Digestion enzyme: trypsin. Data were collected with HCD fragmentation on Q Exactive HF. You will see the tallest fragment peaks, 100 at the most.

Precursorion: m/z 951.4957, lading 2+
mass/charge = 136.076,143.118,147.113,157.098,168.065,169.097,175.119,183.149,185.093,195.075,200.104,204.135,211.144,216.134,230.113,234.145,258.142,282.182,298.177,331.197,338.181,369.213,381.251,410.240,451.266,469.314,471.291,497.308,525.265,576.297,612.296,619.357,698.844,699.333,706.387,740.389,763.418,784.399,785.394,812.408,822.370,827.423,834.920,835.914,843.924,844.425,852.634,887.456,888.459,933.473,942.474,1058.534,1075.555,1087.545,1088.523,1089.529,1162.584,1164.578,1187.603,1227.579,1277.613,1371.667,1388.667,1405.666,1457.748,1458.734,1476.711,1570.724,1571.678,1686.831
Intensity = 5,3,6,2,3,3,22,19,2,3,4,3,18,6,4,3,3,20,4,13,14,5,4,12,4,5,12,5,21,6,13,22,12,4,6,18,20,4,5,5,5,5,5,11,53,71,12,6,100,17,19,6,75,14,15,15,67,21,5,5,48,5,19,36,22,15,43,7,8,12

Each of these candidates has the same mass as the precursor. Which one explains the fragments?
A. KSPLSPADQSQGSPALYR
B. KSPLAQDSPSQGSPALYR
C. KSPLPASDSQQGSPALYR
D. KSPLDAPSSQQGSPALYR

B
Matched b and y ions: 11 for A, 17 for B, 11 for C and 11 for D.

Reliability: near certain, 99%
Peaks accounted for: {"immonium Y": 136.076, "internal SP-CO": 157.098, "internal PA": 169.097, "y1": 175.119, "internal PL-CO": 183.149, "internal SP": 185.093, "internal AQ": 200.104, "internal PL": 211.144, "b2": 216.134, "internal PLA": 282.182, "internal SPL": 298.177, "y2": 338.181, "internal SPLA": 369.213, "internal PLAQ": 410.240, "y3": 451.266, "a5": 469.314, "b5": 497.308, "internal PLAQD": 525.265, "internal PLAQDS": 612.296, "y5": 619.357, "y6": 706.387, "b7": 740.389, "y7": 763.418, "b8": 827.423, "y16-H2O++": 834.920, "y16++": 843.924, "y16++ isotope": 844.425, "parent-H2O++": 942.474, "y10-NH3": 1058.534, "y10": 1075.555, "y11": 1162.584, "y12": 1277.613, "y13": 1405.666, "y14": 1476.711, "y16": 1686.831}